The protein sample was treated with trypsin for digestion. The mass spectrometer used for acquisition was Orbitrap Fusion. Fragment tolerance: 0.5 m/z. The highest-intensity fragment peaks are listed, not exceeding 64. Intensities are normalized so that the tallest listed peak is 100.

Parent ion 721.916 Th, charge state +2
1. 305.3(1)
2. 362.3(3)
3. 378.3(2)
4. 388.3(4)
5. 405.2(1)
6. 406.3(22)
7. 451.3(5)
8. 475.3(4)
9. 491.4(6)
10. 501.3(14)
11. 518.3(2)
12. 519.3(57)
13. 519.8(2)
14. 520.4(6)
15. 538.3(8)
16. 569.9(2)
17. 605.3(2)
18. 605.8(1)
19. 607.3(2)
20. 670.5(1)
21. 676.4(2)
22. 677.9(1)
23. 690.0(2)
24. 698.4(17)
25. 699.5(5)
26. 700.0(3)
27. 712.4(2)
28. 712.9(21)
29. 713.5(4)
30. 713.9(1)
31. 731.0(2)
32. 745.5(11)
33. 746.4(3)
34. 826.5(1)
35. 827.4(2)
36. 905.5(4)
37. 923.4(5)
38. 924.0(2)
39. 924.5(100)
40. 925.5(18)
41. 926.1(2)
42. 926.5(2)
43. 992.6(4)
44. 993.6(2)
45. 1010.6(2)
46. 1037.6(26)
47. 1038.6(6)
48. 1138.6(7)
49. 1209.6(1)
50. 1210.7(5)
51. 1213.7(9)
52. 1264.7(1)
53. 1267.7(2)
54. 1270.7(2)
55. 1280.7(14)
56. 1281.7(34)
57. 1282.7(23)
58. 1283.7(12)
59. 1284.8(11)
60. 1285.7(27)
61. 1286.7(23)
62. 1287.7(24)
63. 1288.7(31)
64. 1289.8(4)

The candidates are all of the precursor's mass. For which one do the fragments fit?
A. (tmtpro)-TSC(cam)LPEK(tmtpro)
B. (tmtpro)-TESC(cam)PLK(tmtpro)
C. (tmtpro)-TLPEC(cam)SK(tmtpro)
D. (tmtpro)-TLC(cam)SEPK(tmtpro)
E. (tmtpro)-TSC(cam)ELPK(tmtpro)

C

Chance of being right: 0.99
Fragment annotation: 378.3 (a1), 406.3 (b1), 451.3 (y1), 491.4 (a2), 501.3 (b2-H2O), 519.3 (b2), 538.3 (y2), 698.4 (y3), 699.5 (y3 13C), 712.9 (precursor-H2O++), 745.5 (b4), 746.4 (b4 13C), 827.4 (y4), 905.5 (b5), 924.5 (y5), 925.5 (y5 13C), 992.6 (b6), 993.6 (b6 13C), 1037.6 (y6), 1038.6 (y6 13C)